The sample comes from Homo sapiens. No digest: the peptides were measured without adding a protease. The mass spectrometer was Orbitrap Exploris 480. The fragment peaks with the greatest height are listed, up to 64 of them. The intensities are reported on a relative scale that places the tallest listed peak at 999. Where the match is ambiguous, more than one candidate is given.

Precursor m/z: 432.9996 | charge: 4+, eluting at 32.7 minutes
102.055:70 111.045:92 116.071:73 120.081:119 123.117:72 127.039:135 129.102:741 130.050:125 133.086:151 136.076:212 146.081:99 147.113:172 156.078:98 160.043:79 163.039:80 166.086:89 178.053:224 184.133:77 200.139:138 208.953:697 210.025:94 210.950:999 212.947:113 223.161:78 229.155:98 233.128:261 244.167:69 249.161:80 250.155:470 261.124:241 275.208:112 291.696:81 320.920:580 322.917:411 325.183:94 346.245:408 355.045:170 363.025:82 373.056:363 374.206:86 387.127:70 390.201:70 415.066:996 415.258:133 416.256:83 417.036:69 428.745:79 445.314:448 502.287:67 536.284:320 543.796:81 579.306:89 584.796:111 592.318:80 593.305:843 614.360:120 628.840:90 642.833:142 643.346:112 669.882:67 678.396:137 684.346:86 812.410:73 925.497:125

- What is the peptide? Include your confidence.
  PYLQGQRLDNVVAKK
How sure: 99%
Close rivals: -

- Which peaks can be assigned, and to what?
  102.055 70 unknown
111.045 92 unknown
116.071 73 unknown
120.081 119 unknown
123.117 72 unknown
127.039 135 unknown
129.102 741 y1-H2O
130.050 125 unknown
133.086 151 unknown
136.076 212 immonium Y
146.081 99 unknown
147.113 172 y1
156.078 98 unknown
160.043 79 unknown
163.039 80 unknown
166.086 89 unknown
178.053 224 unknown
184.133 77 unknown
200.139 138 unknown
208.953 697 unknown
210.025 94 unknown
210.950 999 unknown
212.947 113 unknown
223.161 78 y4(2+)
229.155 98 unknown
233.128 261 a2
244.167 69 unknown
249.161 80 unknown
250.155 470 unknown
261.124 241 b2
275.208 112 y2
291.696 81 unknown
320.920 580 unknown
322.917 411 unknown
325.183 94 unknown
346.245 408 y3
355.045 170 unknown
363.025 82 unknown
373.056 363 unknown
374.206 86 b3
387.127 70 unknown
390.201 70 unknown
415.066 996 unknown
415.258 133 unknown
416.256 83 unknown
417.036 69 unknown
428.745 79 precursor-NH3(4+)
445.314 448 y4
502.287 67 unknown
536.284 320 b9(2+)
543.796 81 unknown
579.306 89 unknown
584.796 111 b10-NH3(2+)
592.318 80 unknown
593.305 843 b10(2+)
614.360 120 y11(2+)
628.840 90 unknown
642.833 142 b11(2+)
643.346 112 unknown
669.882 67 y12-NH3(2+)
678.396 137 y12(2+)
684.346 86 unknown
812.410 73 unknown
925.497 125 unknown